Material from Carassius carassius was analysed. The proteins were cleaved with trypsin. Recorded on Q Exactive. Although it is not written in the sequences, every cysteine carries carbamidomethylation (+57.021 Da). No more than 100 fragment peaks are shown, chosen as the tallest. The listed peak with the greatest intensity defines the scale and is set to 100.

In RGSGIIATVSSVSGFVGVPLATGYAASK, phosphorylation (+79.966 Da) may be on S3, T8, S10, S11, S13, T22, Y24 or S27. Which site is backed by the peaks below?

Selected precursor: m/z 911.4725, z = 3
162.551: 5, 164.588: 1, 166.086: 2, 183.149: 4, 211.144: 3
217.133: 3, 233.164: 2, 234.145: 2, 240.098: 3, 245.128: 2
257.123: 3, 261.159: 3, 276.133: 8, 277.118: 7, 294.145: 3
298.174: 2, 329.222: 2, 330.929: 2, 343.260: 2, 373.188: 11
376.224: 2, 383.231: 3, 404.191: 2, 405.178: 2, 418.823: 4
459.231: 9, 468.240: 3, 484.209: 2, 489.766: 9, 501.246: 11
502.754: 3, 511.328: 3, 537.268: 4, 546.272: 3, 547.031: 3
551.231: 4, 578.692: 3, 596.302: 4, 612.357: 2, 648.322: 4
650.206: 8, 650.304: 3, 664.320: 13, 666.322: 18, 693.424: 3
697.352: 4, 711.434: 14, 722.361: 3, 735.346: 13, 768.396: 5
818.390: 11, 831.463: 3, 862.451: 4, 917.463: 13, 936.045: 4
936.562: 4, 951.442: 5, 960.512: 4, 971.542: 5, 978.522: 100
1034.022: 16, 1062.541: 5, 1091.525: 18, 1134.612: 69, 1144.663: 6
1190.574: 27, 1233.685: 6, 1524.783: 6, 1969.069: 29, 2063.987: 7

Localization to S3 is in line with b5 at 551.231, b6 at 664.320 and b7 at 735.346; localization to T8 is not. A fit to b5 at 551.231, b6 at 664.320 and b7 at 735.346 is obtained with S3 and not with S10. Ion evidence (b5 at 551.231, b6 at 664.320 and b7 at 735.346) fits S3, not S11. The peptide is RGS(ph)GIIATVSSVSGFVGVPLATGYAASK, with the modification on S3.

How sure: 0.99
Labelled peaks: 234.145 = y2 | 376.224 = y4 | 596.302 = y6 | 697.352 = y7 | 768.396 = y8 | 978.522 = y10 | 489.766 = y10++ | 1134.612 = y12 | 1233.685 = y13 | 1524.783 = y16 | 551.231 = b5 | 664.320 = b6 | 735.346 = b7 | 468.240 = b9++ | 648.322 = b13++ | 960.512 = y10-H2O | 818.390 = b8-H2O | 917.463 = b9-H2O | 459.231 = b9-H2O++ | 502.754 = b10-H2O++ | 1091.525 = b11-H2O | 546.272 = b11-H2O++ | 1190.574 = b12-H2O | 183.149 = int. PL-CO | 211.144 = int. PL | 383.231 = int. PLAT